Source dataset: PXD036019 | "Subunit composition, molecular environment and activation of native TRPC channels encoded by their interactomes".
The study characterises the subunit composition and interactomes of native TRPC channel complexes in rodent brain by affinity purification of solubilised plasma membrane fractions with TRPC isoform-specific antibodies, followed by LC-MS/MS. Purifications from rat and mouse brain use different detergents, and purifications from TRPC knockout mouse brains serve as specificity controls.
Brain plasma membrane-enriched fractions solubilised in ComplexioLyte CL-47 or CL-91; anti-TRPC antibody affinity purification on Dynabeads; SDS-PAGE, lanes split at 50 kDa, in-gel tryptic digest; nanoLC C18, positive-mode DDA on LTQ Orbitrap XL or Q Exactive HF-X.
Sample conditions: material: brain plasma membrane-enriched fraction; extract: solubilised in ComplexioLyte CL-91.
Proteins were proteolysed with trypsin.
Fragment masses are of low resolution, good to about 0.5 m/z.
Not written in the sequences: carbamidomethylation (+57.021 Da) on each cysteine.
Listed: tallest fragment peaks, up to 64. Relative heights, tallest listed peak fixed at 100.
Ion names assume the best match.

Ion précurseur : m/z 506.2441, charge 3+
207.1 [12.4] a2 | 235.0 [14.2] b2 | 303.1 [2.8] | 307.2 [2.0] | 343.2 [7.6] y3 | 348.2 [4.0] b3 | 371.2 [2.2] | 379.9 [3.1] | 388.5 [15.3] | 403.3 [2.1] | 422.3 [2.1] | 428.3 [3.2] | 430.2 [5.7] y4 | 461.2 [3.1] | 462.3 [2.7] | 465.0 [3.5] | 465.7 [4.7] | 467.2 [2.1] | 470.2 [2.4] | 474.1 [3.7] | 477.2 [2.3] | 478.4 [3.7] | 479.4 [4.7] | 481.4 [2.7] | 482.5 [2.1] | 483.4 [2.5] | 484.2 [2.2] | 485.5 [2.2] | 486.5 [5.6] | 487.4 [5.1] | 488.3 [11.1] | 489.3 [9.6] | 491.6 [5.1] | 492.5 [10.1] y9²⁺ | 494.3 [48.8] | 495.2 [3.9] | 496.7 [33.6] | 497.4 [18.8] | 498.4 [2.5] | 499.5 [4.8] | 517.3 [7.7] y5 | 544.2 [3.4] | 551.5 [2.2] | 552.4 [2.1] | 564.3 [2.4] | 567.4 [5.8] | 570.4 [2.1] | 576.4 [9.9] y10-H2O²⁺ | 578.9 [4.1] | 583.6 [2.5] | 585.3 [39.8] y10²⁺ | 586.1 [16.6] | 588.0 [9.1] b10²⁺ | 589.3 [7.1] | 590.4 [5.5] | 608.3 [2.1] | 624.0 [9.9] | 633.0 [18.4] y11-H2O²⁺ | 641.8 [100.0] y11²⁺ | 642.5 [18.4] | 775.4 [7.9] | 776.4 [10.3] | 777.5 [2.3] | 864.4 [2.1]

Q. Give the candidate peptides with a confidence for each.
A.
#1 AYLWHEEASSPAR, probability 99%

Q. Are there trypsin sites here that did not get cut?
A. No site was missed.

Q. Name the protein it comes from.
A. Receptor-type tyrosine-protein phosphatase N2 (Ptprn2, Q63475, Rattus norvegicus), residues 114 to 126.

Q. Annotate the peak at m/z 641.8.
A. m/z 641.8 is y11²⁺: the last 11 residues (LWHEEASSPAR), charge 2+.